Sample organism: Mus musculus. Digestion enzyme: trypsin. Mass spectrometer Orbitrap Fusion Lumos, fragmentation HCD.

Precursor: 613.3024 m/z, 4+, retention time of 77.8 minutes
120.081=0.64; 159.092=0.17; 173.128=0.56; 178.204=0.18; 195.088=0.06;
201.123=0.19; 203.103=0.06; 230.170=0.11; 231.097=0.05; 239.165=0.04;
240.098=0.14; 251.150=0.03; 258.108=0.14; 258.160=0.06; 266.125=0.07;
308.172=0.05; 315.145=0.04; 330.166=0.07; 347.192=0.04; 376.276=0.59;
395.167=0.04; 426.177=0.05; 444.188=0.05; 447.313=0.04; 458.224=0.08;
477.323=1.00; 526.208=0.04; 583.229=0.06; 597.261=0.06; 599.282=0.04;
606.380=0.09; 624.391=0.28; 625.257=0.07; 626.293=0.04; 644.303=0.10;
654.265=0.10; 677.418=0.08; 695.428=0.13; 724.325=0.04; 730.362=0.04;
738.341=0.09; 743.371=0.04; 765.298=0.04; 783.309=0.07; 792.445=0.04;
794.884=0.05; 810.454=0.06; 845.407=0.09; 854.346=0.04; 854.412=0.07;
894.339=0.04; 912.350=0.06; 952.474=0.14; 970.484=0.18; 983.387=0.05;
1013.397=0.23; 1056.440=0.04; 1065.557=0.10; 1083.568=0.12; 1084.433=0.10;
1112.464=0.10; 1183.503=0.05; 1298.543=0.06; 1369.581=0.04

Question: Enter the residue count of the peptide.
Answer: 19 amino acid residues.

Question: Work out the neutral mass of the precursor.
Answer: That works out to 2449.180 Da: (m/z − 1.00728) × 4.

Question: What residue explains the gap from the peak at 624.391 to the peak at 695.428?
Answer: Subtraction gives 71.037, which matches the residue mass of alanine (A) (71.037).

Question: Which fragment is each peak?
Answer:
ion	m/z
y1 +K(+229.16)	376.276
y2 +T	477.323
y2++	239.165
y3 +F	624.391
y4 +A	695.428
y5 +D	810.454
y6 +C(+57.02)	970.484
y7 +L	1083.568
y13++	854.412
b2 +SL	201.123
b3 +E	330.166
b4 +Q	458.224
b5 +W	644.303
b6 +V	743.371
y3-H2O	606.380
y4-H2O	677.418
y5-H2O	792.445
y6-H2O	952.474
y7-H2O	1065.557
y11-H2O++	730.362
y12-H2O++	794.884
y13-H2O++	845.407
b5-H2O	626.293
a2	173.128
internal-GH	195.088
internal-TE-CO	203.103
internal-TE	231.097
internal-EQ-H2O	240.098
internal-HL	251.150
internal-EQ	258.108
internal-AGH	266.125
internal-GHL	308.172
internal-QW	315.145
internal-EAGH	395.167
internal-EQW-H2O	426.177
internal-EQW	444.188
internal-HLC(+57.02)D	526.208
Imm-F	120.081
Imm-W	159.092
cleaved tag	230.170

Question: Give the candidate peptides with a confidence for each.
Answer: SLEQWVTEEAGHLC(+57.02)DAFTK(+229.16) (high, 99%)

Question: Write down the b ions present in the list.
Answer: b2, b3, b4, b5 and b6.

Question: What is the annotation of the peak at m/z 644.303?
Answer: The ion b5 accounts for m/z 644.303: the first 5 residues (SLEQW), charge 1+.